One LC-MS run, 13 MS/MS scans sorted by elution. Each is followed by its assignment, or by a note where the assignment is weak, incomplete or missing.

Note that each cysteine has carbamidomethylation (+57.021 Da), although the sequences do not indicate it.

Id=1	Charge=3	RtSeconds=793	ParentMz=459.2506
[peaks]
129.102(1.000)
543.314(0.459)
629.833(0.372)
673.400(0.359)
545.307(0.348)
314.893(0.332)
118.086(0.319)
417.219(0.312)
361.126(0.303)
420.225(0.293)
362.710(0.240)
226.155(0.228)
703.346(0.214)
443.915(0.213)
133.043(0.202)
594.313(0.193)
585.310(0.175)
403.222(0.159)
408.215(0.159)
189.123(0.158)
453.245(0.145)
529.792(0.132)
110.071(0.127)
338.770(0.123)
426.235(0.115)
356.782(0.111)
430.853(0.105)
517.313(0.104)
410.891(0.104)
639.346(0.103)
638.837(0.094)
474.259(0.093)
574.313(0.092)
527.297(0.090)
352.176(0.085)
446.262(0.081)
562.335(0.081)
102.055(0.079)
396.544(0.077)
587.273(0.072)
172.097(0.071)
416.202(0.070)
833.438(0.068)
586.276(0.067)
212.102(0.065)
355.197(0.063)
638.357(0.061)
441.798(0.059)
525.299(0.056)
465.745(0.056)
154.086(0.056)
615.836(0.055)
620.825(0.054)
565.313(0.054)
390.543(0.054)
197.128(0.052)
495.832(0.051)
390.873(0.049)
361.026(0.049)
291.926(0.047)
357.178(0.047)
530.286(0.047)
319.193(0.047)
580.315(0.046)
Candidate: RITSSKCPKEAV
Match confidence: 0.99
Alternative assignments: none
Modified residues: only the fixed ones | Monoisotopic mass: 1374.7289 Da | Intensity explained: 49%
Annotated peaks: y1 +V 118.086, y2 +A 189.123, y4 +KE 446.262, y5 +P 543.314, y6 +C 703.346, y6++ 352.176, b5 545.307, b6 +K 673.400, b7 +C 833.438, b7++ 417.219, b8++ +P 465.745, b9++ +K 529.792, b10++ +E 594.313, b11++ +A 629.833, y5-H2O 525.299, b5-H2O 527.297, b7-H2O++ 408.215, b10-H2O++ 585.310, b11-H2O++ 620.825, a5 517.313, precursor-H2O+++ 453.245, int PK 226.155, int PKE 355.197, int PKEA 426.235, imm E 102.055, imm C(cam) 133.043

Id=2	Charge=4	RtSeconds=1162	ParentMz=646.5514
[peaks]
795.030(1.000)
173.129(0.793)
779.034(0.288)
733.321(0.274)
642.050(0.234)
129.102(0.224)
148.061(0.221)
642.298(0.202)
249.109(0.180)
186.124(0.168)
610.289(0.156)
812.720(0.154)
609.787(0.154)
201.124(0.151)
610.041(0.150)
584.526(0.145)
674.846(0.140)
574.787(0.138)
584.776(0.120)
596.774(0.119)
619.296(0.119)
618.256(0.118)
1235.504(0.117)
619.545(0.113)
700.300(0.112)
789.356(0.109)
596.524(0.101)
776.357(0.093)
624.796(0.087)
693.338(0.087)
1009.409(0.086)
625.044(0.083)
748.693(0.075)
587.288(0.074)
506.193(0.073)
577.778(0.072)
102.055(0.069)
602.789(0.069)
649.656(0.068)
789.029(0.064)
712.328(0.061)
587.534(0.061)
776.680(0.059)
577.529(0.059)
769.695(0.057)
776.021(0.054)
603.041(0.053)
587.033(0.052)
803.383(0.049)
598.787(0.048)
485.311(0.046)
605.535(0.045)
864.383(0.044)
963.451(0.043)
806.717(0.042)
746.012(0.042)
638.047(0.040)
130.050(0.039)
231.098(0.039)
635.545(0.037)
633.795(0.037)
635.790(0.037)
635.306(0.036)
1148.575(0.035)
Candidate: SLGKVGTRCCTKPESERMPCTE
Match confidence: 0.90
Alternative assignments: none
Modified residues: only the fixed ones | Monoisotopic mass: 2582.1709 Da | Intensity explained: 66%
Annotated peaks: y1 +E 148.061, y2 +T 249.109, y4 +PC 506.193, y8 1009.409, y10 +PE 1235.504, y10++ 618.256, y17+++ 700.300, y18+++ +V 733.321, y19+++ +K 776.021, y20+++ +G 795.030, y20++++ 596.524, y21++++ +L 624.796, b2 +SL 201.124, b5 +GKV 485.311, b12++ 674.846, b17+++ 649.656, b18+++ +M 693.338, b20+++ +PC 779.034, b21+++ +T 812.720, y1-H2O 130.050, y2-H2O 231.098, a2 173.129, precursor-H2O++++ 642.050, precursor-NH3++++ 642.298, int GK 186.124, imm E 102.055, y20++++ isotope 596.774, y21++++ isotope 625.044, y19+++ isotope 776.357

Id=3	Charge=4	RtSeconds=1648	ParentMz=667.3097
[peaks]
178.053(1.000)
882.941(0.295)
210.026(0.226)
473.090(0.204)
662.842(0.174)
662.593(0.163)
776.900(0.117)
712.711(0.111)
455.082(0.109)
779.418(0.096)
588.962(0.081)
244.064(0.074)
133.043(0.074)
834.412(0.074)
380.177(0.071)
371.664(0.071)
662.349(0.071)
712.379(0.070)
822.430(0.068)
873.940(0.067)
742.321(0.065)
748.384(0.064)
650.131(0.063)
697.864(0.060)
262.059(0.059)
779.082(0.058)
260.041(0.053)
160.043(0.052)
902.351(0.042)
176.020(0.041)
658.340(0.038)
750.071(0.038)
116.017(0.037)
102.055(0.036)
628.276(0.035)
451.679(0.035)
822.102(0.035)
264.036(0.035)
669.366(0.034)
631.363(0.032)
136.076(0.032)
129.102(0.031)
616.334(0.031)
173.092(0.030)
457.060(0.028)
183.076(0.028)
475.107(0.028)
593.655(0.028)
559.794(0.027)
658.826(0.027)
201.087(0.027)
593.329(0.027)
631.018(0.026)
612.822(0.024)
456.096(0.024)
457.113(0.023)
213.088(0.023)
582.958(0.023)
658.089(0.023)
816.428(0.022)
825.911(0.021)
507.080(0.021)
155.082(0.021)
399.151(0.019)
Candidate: VPVDGCNCPDGTYLNQKGECVRK
Match confidence: 0.90
Alternative assignments: none
Modified residues: only the fixed ones | Monoisotopic mass: 2665.2047 Da | Intensity explained: 24%
Annotated peaks: y6 748.384, y9++ +NQK 559.794, y10++ +L 616.334, y11++ +Y 697.864, y13++ +GT 776.900, y14++ +D 834.412, y15++ +P 882.941, y15+++ 588.962, b6 628.276, b7 +N 742.321, b8 +C 902.351, y1-H2O 129.102, y15-H2O++ 873.940, imm E 102.055, imm C(cam) 133.043, imm Y 136.076

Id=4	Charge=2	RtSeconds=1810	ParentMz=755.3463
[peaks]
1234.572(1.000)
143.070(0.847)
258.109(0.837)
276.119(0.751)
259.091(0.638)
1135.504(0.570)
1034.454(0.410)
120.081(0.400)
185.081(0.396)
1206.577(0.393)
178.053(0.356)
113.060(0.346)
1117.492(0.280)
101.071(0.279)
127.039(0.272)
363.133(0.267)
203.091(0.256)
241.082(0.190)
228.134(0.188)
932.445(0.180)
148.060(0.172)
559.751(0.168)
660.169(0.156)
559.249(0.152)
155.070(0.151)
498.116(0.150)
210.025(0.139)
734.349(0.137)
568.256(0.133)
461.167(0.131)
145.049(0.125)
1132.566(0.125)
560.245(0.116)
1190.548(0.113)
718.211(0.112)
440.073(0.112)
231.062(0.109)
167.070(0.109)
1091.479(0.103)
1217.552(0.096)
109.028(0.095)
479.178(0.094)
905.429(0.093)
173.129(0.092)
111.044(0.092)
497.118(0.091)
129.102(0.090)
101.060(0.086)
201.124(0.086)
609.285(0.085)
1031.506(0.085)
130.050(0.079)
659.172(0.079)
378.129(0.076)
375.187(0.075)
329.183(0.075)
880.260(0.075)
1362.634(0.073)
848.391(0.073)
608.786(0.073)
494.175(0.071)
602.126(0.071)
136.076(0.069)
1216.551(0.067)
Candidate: DDFTVRNGETVQE
Match confidence: 0.99
Alternative assignments: none
Modified residues: none | Monoisotopic mass: 1508.6743 Da | Intensity explained: 61%
Annotated peaks: y1 +E 148.060, y2 +Q 276.119, y3 +V 375.187, y8 932.445, y9 +V 1031.506, y10 +T 1132.566, b2 +DD 231.062, b3 +F 378.129, b4 +T 479.178, b6 +VR 734.349, b7 +N 848.391, b9 +GE 1034.454, b10 +T 1135.504, b10++ 568.256, b11 +V 1234.572, b12 +Q 1362.634, y1-H2O 130.050, y2-H2O 258.109, y2-NH3 259.091, b4-H2O 461.167, b10-H2O 1117.492, b10-H2O++ 559.249, b11-H2O 1216.551, b11-NH3 1217.552, b11-H2O++ 608.786, a11 1206.577, int TV-CO 173.129, int TV 201.124, int VQ 228.134, int TVQ 329.183, imm Q 101.071, imm F 120.081, b10-H2O++ isotope 559.751, b11-H2O++ isotope 609.285

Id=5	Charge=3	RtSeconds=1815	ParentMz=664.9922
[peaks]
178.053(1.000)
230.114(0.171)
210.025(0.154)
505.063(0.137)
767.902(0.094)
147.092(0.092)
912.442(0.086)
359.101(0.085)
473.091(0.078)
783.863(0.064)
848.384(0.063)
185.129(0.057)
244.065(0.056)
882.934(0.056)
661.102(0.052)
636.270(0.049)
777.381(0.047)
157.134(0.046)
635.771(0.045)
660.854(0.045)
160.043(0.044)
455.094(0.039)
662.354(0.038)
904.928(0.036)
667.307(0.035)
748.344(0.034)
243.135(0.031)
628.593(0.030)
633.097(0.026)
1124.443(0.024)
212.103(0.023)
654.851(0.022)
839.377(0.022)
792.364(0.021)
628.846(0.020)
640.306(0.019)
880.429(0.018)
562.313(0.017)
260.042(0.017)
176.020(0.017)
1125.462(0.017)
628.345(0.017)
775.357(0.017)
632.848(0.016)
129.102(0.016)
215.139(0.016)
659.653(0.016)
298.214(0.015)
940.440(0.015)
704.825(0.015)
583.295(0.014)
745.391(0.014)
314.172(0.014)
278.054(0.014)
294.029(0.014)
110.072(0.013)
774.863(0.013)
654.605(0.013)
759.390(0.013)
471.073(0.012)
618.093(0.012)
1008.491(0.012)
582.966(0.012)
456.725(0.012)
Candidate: LAIEASEAAEQGRPPEHTS
Match confidence: 0.90
Alternative assignments: none
Modified residues: none | Monoisotopic mass: 1991.9548 Da | Intensity explained: 15%
Annotated peaks: y6 667.307, y8 +GR 880.429, y9 +Q 1008.491, y12++ +AAE 640.306, y13++ +E 704.825, y14++ +S 748.344, y15++ +A 783.863, y16++ +E 848.384, y17++ +I 904.928, y18++ +A 940.440, b2 +LA 185.129, b3 +I 298.214, y15-H2O++ 774.863, y15-NH3++ 775.357, y16-H2O++ 839.377, a2 157.134, imm H 110.072

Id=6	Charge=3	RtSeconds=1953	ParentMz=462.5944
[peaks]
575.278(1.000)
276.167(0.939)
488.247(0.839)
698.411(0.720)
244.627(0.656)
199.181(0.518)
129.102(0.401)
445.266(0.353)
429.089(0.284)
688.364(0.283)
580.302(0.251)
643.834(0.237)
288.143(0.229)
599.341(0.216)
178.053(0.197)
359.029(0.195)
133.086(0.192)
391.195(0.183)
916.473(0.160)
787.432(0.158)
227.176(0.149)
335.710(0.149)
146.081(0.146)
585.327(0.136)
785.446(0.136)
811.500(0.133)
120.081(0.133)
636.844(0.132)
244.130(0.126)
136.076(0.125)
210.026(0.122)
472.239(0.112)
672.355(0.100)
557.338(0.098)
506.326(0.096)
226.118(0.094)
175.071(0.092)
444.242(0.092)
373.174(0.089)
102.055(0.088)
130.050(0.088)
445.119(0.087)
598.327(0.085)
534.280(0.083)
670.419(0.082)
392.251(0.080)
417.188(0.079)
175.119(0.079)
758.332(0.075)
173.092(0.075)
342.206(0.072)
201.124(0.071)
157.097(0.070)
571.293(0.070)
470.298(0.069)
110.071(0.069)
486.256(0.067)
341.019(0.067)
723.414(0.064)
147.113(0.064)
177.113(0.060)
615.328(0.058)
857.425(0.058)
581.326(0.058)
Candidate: unidentified

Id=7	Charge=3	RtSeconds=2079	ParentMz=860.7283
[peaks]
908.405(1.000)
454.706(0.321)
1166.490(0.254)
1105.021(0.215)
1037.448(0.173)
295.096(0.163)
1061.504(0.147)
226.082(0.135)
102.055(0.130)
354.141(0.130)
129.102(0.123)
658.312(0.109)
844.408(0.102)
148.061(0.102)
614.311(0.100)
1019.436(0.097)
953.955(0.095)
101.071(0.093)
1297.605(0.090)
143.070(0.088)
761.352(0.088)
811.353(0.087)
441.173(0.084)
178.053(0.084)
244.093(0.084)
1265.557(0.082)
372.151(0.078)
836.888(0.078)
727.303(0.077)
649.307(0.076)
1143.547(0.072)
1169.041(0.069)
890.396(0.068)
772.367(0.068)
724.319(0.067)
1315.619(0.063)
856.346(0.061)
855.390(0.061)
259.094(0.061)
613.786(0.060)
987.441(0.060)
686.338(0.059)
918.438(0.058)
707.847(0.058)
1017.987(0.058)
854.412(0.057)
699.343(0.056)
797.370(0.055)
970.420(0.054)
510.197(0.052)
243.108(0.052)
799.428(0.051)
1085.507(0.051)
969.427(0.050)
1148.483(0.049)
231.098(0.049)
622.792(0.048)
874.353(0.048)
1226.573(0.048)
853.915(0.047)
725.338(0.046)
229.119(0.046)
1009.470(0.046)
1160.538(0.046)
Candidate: ENQSSQAELKEAVEEPSSKDVM[Oxidation]E
Match confidence: 0.99
Alternative assignments: none
Modified residues: oxidation on M22 | Monoisotopic mass: 2579.1545 Da | Intensity explained: 89%
Annotated peaks: y1 +E 148.061, y2 +M[Oxidation] 295.096, y6 724.319, y7 +S 811.353, y8 +P 908.405, y8++ 454.706, y9 +E 1037.448, y10 +E 1166.490, y11 +V 1265.557, y14++ +KEA 797.370, y15++ +L 853.915, y16++ +E 918.438, y17++ +A 953.955, y18++ +Q 1017.987, y19++ +S 1061.504, y20++ +S 1105.021, y21++ +Q 1169.041, b2 +EN 244.093, b3 +Q 372.151, b8 874.353, b9 +L 987.441, b11++ +KE 622.792, b12 +A 1315.619, b12++ 658.312, b13++ +V 707.847, b14++ +E 772.367, b15++ +E 836.888, b21++ 1143.547, y2-CH4SO 231.098, y8-CH4SO 844.408, y8-H2O 890.396, y9-H2O 1019.436, y10-H2O 1148.483, y18-NH3++ 1009.470, y21-NH3++ 1160.538, b2-H2O 226.082, b3-H2O 354.141, b4-H2O 441.173, b7-H2O 727.303, b8-H2O 856.346, b9-H2O 969.427, b9-NH3 970.420, b11-H2O 1226.573, b11-H2O++ 613.786, b12-H2O 1297.605, b12-H2O++ 649.307, b20-NH3++ 1085.507, a1 102.055, int VE 229.119, int NQ 243.108, int EE 259.094, int PSSKDV 614.311, imm Q 101.071, y15++ isotope 854.412

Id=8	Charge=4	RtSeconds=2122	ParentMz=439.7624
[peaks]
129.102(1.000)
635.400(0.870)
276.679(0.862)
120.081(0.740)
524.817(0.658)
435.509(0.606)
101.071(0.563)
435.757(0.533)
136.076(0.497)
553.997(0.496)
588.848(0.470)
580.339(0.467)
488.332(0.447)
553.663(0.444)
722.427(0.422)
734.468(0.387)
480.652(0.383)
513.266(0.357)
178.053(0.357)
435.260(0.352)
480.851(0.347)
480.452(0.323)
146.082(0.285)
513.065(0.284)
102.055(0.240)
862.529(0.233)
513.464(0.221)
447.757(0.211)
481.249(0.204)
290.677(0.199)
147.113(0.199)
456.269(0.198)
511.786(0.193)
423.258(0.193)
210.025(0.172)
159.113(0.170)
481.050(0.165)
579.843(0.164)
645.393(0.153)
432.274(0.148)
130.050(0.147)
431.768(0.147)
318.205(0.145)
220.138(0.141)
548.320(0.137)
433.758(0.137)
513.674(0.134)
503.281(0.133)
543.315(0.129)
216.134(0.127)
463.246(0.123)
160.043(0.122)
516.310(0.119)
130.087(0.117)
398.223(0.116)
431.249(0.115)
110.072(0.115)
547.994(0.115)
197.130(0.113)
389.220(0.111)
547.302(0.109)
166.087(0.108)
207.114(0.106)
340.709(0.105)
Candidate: PSKGPLQSVQVFGRKK
Match confidence: 0.99
Alternative assignments: none
Modified residues: none | Monoisotopic mass: 1755.0155 Da | Intensity explained: 57%
Annotated peaks: y1 +K 147.113, y4 +GRK 488.332, y5 +F 635.400, y5++ 318.205, y6 +V 734.468, y7 +Q 862.529, y7++ 431.768, y9++ +SV 524.817, y10++ +Q 588.848, y11++ +L 645.393, y13++ +GP 722.427, y15+++ +SK 553.663, b6++ 290.677, b8++ +QS 398.223, b9++ +V 447.757, b10++ +Q 511.786, y1-H2O 129.102, y1-NH3 130.087, y7-NH3++ 423.258, y9-NH3++ 516.310, y10-H2O++ 579.843, b8-H2O++ 389.220, precursor-H2O++++ 435.260, precursor-NH3++++ 435.509, int SK 216.134, imm Q 101.071, imm F 120.081, precursor-NH3++++ isotope 435.757, y15+++ isotope 553.997

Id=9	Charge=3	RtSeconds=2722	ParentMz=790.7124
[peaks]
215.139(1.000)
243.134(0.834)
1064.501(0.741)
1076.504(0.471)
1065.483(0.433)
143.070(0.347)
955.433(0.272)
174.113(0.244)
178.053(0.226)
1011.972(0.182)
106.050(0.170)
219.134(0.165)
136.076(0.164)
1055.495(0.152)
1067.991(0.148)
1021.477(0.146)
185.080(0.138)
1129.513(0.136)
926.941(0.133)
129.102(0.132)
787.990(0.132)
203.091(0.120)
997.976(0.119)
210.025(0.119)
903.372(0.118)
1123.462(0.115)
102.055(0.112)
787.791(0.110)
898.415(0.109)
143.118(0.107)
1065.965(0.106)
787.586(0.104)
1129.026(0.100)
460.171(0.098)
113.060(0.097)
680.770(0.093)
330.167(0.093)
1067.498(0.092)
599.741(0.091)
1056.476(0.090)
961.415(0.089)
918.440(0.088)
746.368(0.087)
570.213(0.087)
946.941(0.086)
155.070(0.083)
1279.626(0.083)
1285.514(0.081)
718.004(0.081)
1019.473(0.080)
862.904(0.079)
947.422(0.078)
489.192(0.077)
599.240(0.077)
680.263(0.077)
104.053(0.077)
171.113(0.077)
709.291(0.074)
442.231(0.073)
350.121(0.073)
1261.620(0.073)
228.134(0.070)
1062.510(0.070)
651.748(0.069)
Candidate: LESGMQNMSIHTKTTSGYAGGLS
Match confidence: 0.90
Alternative assignments: none
Modified residues: none | Monoisotopic mass: 2369.0991 Da | Intensity explained: 52%
Annotated peaks: y1 +S 106.050, y2 +L 219.134, y13 1279.626, y17++ 862.904, y18++ +Q 926.941, y21++ +SGM 1064.501, y22++ +E 1129.026, b2 +LE 243.134, b3 +S 330.167, b19++ 1019.473, b21++ +GG 1076.504, y13-H2O 1261.620, y18-NH3++ 918.440, y20-H2O++ 1011.972, y21-H2O++ 1055.495, b21-H2O++ 1067.498, b21-NH3++ 1067.991, a2 215.139, int GL-CO 143.118, int GL 171.113, int GGL 228.134, imm E 102.055, imm M 104.053, imm Y 136.076

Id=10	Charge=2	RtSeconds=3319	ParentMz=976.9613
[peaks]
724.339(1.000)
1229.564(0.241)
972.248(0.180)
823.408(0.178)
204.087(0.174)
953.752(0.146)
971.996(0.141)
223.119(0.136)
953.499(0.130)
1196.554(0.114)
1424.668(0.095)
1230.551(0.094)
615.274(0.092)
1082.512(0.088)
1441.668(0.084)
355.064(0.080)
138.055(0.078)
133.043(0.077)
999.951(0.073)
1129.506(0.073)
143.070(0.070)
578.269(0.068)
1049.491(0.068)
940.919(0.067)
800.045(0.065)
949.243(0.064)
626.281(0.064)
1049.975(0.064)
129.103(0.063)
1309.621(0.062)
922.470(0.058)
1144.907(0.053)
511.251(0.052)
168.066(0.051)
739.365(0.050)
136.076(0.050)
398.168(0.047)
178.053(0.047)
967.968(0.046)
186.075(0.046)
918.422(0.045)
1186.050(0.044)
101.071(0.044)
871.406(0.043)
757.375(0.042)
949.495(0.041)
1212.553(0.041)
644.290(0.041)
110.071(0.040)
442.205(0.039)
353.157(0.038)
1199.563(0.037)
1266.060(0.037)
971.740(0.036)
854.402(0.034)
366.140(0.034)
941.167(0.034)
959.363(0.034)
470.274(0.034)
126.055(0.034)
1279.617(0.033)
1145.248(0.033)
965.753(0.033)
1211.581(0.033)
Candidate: EGQTLDLNCVVPGQSHAQ
Match confidence: 0.90
Alternative assignments: none
Modified residues: only the fixed ones | Monoisotopic mass: 1951.9058 Da | Intensity explained: 49%
Annotated peaks: y4 442.205, y7 +PGQ 724.339, y8 +V 823.408, y9 +V 922.470, y10 +C 1082.512, y11 +N 1196.554, y12 +L 1309.621, y13 +D 1424.668, b6 644.290, b7 +L 757.375, b8 +N 871.406, b11 +CVV 1229.564, b4-H2O 398.168, b5-H2O 511.251, b6-H2O 626.281, b7-H2O 739.365, b8-NH3 854.402, b11-H2O 1211.581, b11-NH3 1212.553, precursor-H2O++ 967.968, int QSH 353.157, int PGQSHA 578.269, imm Q 101.071, imm H 110.071, imm C(cam) 133.043

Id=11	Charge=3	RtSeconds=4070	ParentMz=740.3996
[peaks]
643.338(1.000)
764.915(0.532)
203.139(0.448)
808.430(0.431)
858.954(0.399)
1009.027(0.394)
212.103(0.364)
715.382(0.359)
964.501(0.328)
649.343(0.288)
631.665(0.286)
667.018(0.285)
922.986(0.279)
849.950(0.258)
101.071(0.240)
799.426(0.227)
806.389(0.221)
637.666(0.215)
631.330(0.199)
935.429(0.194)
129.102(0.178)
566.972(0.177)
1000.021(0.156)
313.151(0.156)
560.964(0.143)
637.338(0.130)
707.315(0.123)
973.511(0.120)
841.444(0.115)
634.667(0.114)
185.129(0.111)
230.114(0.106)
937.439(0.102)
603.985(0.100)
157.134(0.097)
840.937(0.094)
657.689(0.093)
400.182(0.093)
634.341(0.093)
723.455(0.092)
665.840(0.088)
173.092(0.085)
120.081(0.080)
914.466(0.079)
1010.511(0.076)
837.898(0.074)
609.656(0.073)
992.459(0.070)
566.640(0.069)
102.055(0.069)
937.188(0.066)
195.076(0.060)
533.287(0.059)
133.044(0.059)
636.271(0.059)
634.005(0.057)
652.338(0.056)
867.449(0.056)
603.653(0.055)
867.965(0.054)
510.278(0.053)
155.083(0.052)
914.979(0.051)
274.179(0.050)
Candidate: KEACFAVEGPKLVVSTQTALA
Match confidence: 0.99
Alternative assignments: none
Modified residues: only the fixed ones | Monoisotopic mass: 2218.1668 Da | Intensity explained: 54%
Annotated peaks: y2 +LA 203.139, y3 +A 274.179, b6 707.315, b7 +V 806.389, b8 +E 935.429, b9 +G 992.459, b12++ +PKL 665.840, b13++ +V 715.382, b14++ +V 764.915, b15++ +S 808.430, b16++ +T 858.954, b17++ +Q 922.986, b18++ +T 973.511, b19++ +A 1009.027, y2-H2O 185.129, b15-H2O++ 799.426, b16-H2O++ 849.950, b17-NH3++ 914.466, b18-H2O++ 964.501, b19-H2O++ 1000.021, int GP 155.083, int TA 173.092, int TQ-H2O 212.103, int TQ 230.114, imm Q 101.071, imm E 102.055, imm F 120.081, imm C(cam) 133.044

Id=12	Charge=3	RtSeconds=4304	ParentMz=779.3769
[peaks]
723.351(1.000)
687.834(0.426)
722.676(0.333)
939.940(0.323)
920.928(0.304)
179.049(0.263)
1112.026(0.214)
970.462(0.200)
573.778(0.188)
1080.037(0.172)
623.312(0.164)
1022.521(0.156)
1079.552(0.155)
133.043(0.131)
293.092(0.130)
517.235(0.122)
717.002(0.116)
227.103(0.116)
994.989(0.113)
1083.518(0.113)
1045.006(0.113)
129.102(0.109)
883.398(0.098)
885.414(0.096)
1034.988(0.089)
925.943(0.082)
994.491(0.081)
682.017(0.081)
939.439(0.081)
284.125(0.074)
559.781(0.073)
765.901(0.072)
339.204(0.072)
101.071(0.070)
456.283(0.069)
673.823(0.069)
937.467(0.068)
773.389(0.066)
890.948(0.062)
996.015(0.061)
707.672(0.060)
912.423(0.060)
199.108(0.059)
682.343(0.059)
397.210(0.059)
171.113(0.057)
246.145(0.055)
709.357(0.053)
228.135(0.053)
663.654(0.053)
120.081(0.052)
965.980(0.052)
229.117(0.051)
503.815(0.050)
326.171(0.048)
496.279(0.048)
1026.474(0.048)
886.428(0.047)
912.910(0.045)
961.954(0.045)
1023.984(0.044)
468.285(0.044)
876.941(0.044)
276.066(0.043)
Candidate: LGPEVANVAKFLCRQSSGENC
Match confidence: 0.90
Alternative assignments: none
Modified residues: only the fixed ones | Monoisotopic mass: 2335.1049 Da | Intensity explained: 37%
Annotated peaks: y1 +C 179.049, y2 +N 293.092, y15++ 885.414, y16++ +A 920.928, y17++ +V 970.462, y18++ +E 1034.988, y19++ +P 1083.518, y19+++ 722.676, y20++ +G 1112.026, b2 +LG 171.113, b4 +PE 397.210, b5 +V 496.279, b19++ 1022.521, b20++ +N 1079.552, y2-NH3 276.066, y16-NH3++ 912.423, y17-NH3++ 961.954, y18-NH3++ 1026.474, a5 468.285, int GPE 284.125, int PEV 326.171, imm Q 101.071, imm F 120.081, imm C(cam) 133.043

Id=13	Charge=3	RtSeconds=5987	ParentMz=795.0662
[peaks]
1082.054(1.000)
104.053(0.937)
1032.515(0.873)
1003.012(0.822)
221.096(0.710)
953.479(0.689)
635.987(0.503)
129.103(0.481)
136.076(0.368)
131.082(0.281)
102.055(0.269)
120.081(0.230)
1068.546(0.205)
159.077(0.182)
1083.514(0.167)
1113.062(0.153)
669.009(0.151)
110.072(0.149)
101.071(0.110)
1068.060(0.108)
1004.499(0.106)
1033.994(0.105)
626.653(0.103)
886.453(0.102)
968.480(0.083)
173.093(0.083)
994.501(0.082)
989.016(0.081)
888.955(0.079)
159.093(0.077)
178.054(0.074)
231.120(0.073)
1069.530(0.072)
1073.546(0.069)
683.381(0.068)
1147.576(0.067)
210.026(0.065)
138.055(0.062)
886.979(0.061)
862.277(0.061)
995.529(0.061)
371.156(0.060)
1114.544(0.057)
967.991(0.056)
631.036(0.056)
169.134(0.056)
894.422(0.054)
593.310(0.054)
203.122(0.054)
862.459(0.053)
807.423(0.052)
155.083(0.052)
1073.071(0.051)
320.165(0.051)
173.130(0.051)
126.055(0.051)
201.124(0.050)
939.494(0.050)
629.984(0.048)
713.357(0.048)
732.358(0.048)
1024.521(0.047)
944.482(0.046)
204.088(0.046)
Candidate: SAPGTDLAKILSDMRSQYEVMA
Match confidence: 0.90
Alternative assignments: none
Modified residues: none | Monoisotopic mass: 2382.1559 Da | Intensity explained: 49%
Annotated peaks: y2 +MA 221.096, y3 +V 320.165, y20++ 1113.062, b2 +SA 159.077, b8 713.357, b17++ 886.453, b18++ +Y 967.991, b19++ +E 1032.515, b20++ +V 1082.054, b21++ +M 1147.576, b20-NH3++ 1073.546, a2 131.082, int PG 155.083, int LS-CO 173.130, int LS 201.124, int PGTD 371.156, imm Q 101.071, imm E 102.055, imm M 104.053, imm Y 136.076

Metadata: Taxonomy: Homo sapiens. Experimental condition: genotype: wild type. Prep note: protease digestion skipped. Source instrument: Orbitrap Exploris 480.